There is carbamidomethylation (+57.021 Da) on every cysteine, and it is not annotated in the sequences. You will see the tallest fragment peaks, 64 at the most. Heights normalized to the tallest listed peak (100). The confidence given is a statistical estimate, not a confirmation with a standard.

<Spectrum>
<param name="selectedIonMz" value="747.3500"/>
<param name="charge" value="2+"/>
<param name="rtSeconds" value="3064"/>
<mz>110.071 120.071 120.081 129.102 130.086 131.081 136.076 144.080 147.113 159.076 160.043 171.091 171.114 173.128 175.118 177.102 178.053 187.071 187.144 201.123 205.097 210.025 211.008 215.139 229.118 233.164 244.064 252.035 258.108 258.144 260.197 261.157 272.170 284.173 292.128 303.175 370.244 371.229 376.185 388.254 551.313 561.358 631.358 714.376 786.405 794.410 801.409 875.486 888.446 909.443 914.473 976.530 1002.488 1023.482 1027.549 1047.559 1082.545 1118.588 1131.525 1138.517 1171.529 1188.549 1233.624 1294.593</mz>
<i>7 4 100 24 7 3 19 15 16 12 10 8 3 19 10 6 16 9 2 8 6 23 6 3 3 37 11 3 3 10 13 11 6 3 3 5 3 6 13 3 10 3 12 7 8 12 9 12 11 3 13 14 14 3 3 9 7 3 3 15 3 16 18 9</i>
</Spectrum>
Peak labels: imm F = 120.081; y1-H2O = 129.102; y1-NH3 = 130.086; a2 = 131.081; imm Y = 136.076; y1 = 147.113; b2 = 159.076; y2 = 260.197; y3-H2O = 370.244; y3-NH3 = 371.229; y3 = 388.254; y4 = 551.313; y5 = 714.376; y6 = 801.409; y7 = 888.446; y8 = 1002.488; y9 = 1131.525; y10-NH3 = 1171.529; y10 = 1188.549
Ranking: {"TGFGENSSYYQLK": "99%"}
Mods: none
Formula: C67H96N16O23
Backbone bonds with an ion: 11 of 12
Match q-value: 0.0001
Order not fixed by the main ion series: T1-G2

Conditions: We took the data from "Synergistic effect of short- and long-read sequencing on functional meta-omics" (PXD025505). Proteolytic enzyme: trypsin. The peptides were measured on Q Exactive HF.